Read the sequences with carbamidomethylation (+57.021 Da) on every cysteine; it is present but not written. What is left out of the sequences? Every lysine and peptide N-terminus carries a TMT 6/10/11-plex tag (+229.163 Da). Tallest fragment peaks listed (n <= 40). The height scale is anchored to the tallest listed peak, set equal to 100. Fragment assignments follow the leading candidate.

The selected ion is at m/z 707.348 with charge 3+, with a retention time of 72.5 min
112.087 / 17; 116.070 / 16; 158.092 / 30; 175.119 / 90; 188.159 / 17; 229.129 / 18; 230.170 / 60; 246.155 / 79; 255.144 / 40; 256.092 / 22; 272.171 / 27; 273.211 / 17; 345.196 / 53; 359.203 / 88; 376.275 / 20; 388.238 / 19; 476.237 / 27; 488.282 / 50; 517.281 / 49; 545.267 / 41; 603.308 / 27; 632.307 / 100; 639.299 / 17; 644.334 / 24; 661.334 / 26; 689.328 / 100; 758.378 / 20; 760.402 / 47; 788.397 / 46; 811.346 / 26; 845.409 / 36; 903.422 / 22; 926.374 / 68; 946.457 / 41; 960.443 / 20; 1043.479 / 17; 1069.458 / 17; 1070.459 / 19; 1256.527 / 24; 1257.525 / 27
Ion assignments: y1 at 175.119, y2 at 272.171, y3 at 359.203, y5 at 545.267, y6 at 644.334, y7 at 758.378, y8 at 845.409, y9 at 946.457, b2 at 388.238, b3 at 517.281, b4 at 632.307, b5 at 689.328, b6 at 788.397, b7 at 903.422, b8 at 960.443, y1-NH3 at 158.092, y2-NH3 at 255.144, b9-H2O at 1043.479, a5 at 661.334, a6 at 760.402, imm(R-NH3) at 112.087, tag ion at 230.170
Rank 1: GTEN(deam)GVN(deam)GTLTSNVADSPR (99%)
Mods: deamidation on N4 and deamidation on N7
Molecular formula: C83[13C]4H143N24[15N]O36
Calculated monoisotopic mass: 2119.0232 Da
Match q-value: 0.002
From protein: Translocating chain-associated membrane protein 1 (TRAM1, Q15629)
Protein positions: 349-367
Taxon: Homo sapiens
Observed mass: 2119.022 Da
Order taken from the database: G1-T2, T9-L10, A15-D16

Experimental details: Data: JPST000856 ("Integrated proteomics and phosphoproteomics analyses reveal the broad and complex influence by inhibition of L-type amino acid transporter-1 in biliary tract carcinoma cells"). Species sampled: Homo sapiens. Conditions of this sample: strain: KKU-213; material: biliary tract cancer cells; extract: whole proteome. The protease used was trypsin. Data acquired on Q Exactive.